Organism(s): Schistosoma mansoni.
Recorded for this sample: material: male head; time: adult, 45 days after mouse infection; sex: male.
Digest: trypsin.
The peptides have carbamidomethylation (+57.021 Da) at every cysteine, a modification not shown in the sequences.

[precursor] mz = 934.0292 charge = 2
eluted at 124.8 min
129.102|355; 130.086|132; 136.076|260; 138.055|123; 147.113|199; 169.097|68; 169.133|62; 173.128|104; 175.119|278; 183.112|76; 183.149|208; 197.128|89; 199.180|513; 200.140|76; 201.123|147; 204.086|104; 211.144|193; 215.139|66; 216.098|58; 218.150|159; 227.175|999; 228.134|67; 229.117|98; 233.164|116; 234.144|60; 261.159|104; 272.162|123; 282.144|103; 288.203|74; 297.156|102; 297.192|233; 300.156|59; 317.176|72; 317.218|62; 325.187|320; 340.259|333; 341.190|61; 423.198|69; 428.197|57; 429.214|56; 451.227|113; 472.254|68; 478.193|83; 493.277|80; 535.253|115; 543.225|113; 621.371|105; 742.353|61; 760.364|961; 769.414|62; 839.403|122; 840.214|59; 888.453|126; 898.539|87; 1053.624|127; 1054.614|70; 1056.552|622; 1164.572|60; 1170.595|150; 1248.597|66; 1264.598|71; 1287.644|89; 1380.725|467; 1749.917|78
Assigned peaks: y1-H2O at 129.102, y1-NH3 at 130.086, y1 at 147.113, int. PA at 169.097, int. PL-CO at 183.149, a2 at 199.180, y2-H2O at 200.140, y2-NH3 at 201.123, int. PL at 211.144, y2 at 218.150, b2 at 227.175, int. LN at 228.134, int. LF-CO at 233.164, int. LF at 261.159, int. PQA at 297.156, int. PAK at 297.192, int. PLN at 325.187, b3 at 340.259, int. PQAM at 428.197, int. FPLN at 472.254, int. PLNPA at 493.277, y5 at 535.253, int. PQAMD at 543.225, int. PLNPAK at 621.371, y7-H2O at 742.353, y7 at 760.364, y8 at 888.453, y10 at 1056.552, y11 at 1170.595, y13 at 1380.725
Leading candidate: LILFPLNPAKPQAMDAK
How sure: 0.99
Could also be: none
Mods: none; Mass error: +0.1 ppm; Share of listed intensity explained: 70%; Bond coverage: 10 of 16; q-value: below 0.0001; Observed mass: 1866.044 Da; Order not shown by the fragments: P5-L6, P8-A9, P11-Q12, A13-D15